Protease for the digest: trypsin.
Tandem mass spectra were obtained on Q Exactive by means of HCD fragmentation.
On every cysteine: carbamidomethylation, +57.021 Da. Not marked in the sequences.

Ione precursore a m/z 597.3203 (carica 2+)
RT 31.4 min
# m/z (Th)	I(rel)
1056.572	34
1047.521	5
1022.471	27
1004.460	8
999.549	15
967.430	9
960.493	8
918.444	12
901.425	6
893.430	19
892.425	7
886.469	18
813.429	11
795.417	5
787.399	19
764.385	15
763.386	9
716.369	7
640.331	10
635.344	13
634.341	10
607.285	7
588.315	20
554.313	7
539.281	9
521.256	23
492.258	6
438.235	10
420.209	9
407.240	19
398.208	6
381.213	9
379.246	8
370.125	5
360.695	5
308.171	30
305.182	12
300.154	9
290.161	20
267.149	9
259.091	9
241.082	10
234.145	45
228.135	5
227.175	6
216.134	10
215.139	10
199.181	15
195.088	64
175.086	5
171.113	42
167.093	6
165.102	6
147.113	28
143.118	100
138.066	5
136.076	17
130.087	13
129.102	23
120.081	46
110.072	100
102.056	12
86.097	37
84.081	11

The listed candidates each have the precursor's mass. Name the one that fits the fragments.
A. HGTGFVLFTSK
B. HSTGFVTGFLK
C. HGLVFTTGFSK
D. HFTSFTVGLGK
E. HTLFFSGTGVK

C, namely HGLVFTTGFSK. Tally of matched b and y ions: 8 for A, 3 for B, 17 for C, 3 for D and 3 for E.

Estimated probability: 0.99
Ion assignments: 143.12 int GL-CO, 110.07 H immonium, 195.09 b2+, 120.08 F immonium, 234.15 y2+, 171.11 int GL, 86.10 L/I immonium, 1056.57 y10+, 308.17 b3+, 147.11 y1+, 129.10 y1-H2O+, 588.32 parent-H2O++, 290.16 b3-H2O+, 407.24 b4+, 787.40 y7+, 886.47 y8+, 999.55 y9+, 130.09 y1-NH3+, 84.08 K-NH3 immonium, 813.43 b8+, 216.13 y2-H2O+, 438.24 y4+, 640.33 y6+, 539.28 y5+, 381.21 y3+, 960.49 b9+, 379.25 a4+, 554.31 b5+, 167.09 a2+, 398.21 b8-H2O++, 1047.52 b10+, 795.42 b8-H2O+